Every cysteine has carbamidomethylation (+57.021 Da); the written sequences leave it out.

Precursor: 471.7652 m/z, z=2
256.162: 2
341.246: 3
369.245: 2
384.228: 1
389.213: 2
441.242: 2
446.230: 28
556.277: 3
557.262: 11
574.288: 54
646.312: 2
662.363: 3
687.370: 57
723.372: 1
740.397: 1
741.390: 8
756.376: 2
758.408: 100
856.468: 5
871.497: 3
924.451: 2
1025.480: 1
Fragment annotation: y3 +VDR at 389.213, y4 +G at 446.230, y5 +Q at 574.288, y6 +L at 687.370, y7 +A at 758.408, y8 +L at 871.497, b3 +ALA at 256.162, b4 +L at 369.245, y5-H2O at 556.277, y5-NH3 at 557.262, y7-H2O at 740.397
Interpretation: ALALQGVDR
Posterior probability: 0.99
Precursor mass error: -14.4 ppm
Explained intensity: 90%
Bond coverage: 6 of 8
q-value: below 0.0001
Protein: Amino acid permease/ SLC12A domain-containing protein (PDIGIT_LOCUS5441, A0A9W4XI21)
Position in protein: 445-453
Protein's organism: Periconia digitata
Neutral mass: 941.516 Da
Residues whose order the peaks leave open: V7-R9

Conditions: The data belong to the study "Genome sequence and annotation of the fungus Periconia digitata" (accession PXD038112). The sample was taken from Periconia digitata. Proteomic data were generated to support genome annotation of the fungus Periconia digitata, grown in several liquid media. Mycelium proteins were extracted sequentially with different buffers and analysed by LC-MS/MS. Sample details: strain: Y3 (CNCM I-4278); material: mycelium. Cleavage enzyme: trypsin. Measurements were performed with timsTOF Pro as the instrument.